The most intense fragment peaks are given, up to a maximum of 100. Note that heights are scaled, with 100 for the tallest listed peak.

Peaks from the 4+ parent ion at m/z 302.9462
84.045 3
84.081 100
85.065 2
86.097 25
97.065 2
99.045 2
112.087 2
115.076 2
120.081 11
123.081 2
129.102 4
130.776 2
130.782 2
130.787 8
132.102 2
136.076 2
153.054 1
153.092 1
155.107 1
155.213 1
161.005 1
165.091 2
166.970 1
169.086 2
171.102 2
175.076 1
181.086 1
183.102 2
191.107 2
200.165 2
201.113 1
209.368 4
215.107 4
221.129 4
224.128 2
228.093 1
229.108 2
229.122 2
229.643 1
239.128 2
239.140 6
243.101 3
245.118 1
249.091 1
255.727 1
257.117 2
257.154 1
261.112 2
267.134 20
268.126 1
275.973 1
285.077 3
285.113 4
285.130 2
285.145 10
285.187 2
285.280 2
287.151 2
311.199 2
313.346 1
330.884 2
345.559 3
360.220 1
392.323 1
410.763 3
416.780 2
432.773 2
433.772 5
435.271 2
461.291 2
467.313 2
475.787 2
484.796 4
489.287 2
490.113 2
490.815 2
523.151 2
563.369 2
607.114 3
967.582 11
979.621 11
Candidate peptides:
- KTFRIKRFL (0.99)
PTMs: none | Precursor error: +0.3 ppm | Share of listed intensity explained: 45% | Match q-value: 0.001 | Protein's organism: Homo sapiens | Precursor neutral mass: 1207.756 Da | Order not shown by the fragments: K1-T2, R4-I5, R7-F8
Peak assignments:
84.081 → imm K-NH3
86.097 → imm L/I
112.087 → imm R-NH3
120.081 → imm F
132.102 → y1
416.780 → y6(2+)
435.271 → y3
563.369 → y4
979.621 → y7

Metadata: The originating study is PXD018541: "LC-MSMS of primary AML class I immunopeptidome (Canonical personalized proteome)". The sample was sourced from Homo sapiens. Sample conditions: material: leukemic blasts; clinical group: acute myeloid leukemia; extract: MHC class I peptides. The peptides were measured without protease digestion. The data come from Q Exactive HF.